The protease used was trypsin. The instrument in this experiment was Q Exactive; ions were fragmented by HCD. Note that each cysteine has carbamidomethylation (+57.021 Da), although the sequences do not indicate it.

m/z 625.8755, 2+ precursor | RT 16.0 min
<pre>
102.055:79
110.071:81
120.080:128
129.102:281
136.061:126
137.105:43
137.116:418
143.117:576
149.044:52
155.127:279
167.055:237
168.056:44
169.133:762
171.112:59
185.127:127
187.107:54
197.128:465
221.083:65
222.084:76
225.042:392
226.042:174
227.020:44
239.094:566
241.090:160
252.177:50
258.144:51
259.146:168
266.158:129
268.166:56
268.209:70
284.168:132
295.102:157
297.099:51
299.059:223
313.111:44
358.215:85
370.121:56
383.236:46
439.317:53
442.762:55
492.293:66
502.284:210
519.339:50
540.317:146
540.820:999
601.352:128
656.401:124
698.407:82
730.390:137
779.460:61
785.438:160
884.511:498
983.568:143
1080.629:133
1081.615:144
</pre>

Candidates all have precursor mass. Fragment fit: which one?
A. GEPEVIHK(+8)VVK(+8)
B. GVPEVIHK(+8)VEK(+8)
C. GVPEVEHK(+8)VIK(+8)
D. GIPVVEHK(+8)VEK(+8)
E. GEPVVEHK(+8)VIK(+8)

Answer: D (GIPVVEHK(+8)VEK(+8)).

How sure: high
Fragment ions:
ion	m/z
y1+	155.127
y2+	284.168
y3+	383.236
y4+	519.339
y5+	656.401
y6+	785.438
y7+	884.511
y7++	442.762
y8+	983.568
y8++	492.293
y9+	1080.629
y9++	540.820
b2+	171.112
b3+	268.166
y1-H2O+	137.116
y2-H2O+	266.158
a2+	143.117
internal VEHK(+8)	502.284
internal PVVEHK(+8)	698.407
immonium E	102.055
immonium H	110.071